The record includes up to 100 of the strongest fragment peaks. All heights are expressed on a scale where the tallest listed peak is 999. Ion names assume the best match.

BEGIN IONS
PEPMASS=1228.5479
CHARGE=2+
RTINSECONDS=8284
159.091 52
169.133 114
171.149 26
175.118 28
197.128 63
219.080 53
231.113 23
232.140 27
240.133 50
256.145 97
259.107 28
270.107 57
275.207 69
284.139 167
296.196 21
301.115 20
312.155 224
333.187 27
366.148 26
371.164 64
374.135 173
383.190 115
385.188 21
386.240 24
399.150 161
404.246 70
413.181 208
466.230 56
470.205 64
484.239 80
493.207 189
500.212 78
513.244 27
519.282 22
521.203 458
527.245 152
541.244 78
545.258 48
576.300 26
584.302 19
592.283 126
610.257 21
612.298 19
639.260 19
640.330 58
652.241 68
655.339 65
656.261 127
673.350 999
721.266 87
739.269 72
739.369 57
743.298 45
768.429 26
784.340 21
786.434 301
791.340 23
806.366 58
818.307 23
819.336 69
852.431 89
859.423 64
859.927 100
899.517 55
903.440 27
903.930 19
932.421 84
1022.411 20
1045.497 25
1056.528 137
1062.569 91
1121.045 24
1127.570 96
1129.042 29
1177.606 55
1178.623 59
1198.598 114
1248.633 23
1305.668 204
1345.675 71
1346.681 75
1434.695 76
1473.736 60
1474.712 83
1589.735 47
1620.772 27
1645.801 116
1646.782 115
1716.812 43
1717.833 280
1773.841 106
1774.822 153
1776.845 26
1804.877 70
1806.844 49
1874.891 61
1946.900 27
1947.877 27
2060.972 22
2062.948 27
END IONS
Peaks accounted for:
275.207: y2 +KK
404.246: y3 +E
519.282: y4 +D
576.300: y5 +G
673.350: y6 +P
786.434: y7 +L
899.517: y8 +I
1062.569: y9 +Y
1177.606: y10 +D
1248.633: y11 +A
1305.668: y12 +G
1434.695: y13 +E
1620.772: y14 +W
1717.833: y15 +P
859.423: y15(2+)
1804.877: y16 +S
259.107: b2 +(pyro)-QF
374.135: b3 +D
521.203: b4 +F
652.241: b5 +M
739.269: b6 +S
1022.411: b8 +PW
386.240: y3-18
655.339: y6-18
768.429: y7-18
721.266: b6-18
818.307: b7-18
231.113: a2
493.207: a4
219.080: internal MS
256.145: internal PW-28
270.107: internal PGD
284.139: internal PW
366.148: internal FMS
383.190: internal LPGD
399.150: internal PGDE
413.181: internal PWE
470.205: internal PWEG
500.212: internal SPWE
527.245: internal PGDEK
656.261: internal PWEGAD
159.091: immonium W
859.927: y15(2+) M+1
Best hit: (pyro)-QFDFMSPWEGADYILPGDEKK (prob. 0.90)
Precursor error: -9.3 ppm
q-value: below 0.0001
From protein: NADH-quinone oxidoreductase subunit C (nuoC, Q5LPR5)
Position in protein: 178-198
Precursor neutral mass: 2455.081 Da

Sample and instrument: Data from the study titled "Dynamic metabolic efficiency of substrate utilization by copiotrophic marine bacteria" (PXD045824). Species in the dataset: Alteromonas macleodii and Ruegeria pomeroyi DSS-3. Recorded for this sample: strain: DSS-3; material: cells; medium: acetate. Proteins were subjected to digestion with trypsin. Recorded on Orbitrap Fusion.